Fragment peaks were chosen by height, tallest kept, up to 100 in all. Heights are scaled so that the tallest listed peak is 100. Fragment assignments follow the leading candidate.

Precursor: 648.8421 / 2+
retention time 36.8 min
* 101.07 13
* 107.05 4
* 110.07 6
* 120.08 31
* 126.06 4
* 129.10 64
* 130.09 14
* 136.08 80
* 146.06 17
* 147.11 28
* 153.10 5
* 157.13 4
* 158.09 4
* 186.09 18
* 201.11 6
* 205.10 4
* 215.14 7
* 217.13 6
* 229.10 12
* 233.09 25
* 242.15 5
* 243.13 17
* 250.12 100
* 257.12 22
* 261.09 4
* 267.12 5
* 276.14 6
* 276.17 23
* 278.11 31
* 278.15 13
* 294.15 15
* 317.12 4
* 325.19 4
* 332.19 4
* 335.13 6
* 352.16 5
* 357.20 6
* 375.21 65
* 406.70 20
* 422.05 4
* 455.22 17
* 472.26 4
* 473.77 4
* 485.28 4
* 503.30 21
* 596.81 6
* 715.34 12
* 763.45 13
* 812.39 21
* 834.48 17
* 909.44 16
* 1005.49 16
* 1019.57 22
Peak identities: 147.11 is y1 +K; 278.15 is y2 +M; 375.21 is y3 +P; 503.30 is y4 +K; 763.45 is y6 +LF; 834.48 is y7 +A; 1019.57 is y9 +GQ; 278.11 is b2 +NY; 335.13 is b3 +G; 129.10 is y1-18; 130.09 is y1-17; 357.20 is y3-18; 261.09 is b2-17; 317.12 is b3-18; 250.12 is a2; 158.09 is internal-GQ-28; 186.09 is internal-GQ; 201.11 is internal-PM-28; 229.10 is internal-PM; 257.12 is internal-GQA; 276.17 is internal-FK; 332.19 is internal-ALF; 101.07 is immonium Q; 120.08 is immonium F; 136.08 is immonium Y
Proposed peptide: NYGQALFKPMK (almost certain)
Calculated mass: 1295.6696 Da
Matched intensity: 70%
Bond coverage: 8 of 10
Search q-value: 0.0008
Source protein: Extracellular serine/threonine protein kinase FAM20C (FAM20C, Q8IXL6)
Organism: Homo sapiens
Precursor neutral mass: 1295.670 Da
Peptide ends: one end was not made by the enzyme
Residues the ladder does not order: N1-Y2, L6-F7

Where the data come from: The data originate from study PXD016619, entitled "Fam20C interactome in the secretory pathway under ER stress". The sample derives from Homo sapiens. Experimental condition: strain: HepG2; material: cells; genotype: FLAG-tagged Fam20C overexpression; extract: anti-FLAG immunoprecipitation, in-gel digest. Enzymatic digestion was performed using trypsin. Mass spectrometer: Q Exactive. Fragmentation method: HCD.